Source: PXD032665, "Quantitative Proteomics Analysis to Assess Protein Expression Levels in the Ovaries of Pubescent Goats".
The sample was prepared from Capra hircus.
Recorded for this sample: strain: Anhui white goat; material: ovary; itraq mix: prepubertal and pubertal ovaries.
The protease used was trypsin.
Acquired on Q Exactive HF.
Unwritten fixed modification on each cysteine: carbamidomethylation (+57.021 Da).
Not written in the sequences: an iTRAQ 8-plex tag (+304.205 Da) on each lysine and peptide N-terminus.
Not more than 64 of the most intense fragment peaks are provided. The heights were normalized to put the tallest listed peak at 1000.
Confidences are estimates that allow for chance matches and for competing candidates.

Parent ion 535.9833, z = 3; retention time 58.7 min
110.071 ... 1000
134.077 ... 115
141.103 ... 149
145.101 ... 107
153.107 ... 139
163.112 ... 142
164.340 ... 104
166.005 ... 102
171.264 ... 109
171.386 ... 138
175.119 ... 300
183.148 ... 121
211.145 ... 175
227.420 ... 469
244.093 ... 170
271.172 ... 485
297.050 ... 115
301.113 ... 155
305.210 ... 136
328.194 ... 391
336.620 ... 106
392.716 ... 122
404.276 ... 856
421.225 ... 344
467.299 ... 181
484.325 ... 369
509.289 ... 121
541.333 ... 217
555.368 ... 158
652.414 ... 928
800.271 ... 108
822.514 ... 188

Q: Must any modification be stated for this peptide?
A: Nope.

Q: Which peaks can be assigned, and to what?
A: 175.119 -> y1 +R; 484.325 -> y4 +PIV; 555.368 -> y5 +A; 652.414 -> y6 +P; 822.514 -> y8 +GL; 404.276 -> b1 +V; 541.333 -> b2 +H; 271.172 -> b2^2; 328.194 -> b3^2 +N; 392.716 -> b4^2 +E; 421.225 -> b5^2 +G; 467.299 -> y4-NH3; 183.148 -> internal LP-CO; 211.145 -> internal LP; 244.093 -> internal NE; 301.113 -> internal NEG; 110.071 -> imm. H; 305.210 -> intact tag

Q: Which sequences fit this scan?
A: VHNEGLPAPIVR - near certain

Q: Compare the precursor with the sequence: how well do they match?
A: We calculate m/z 535.9841, so the error is -1.5 ppm.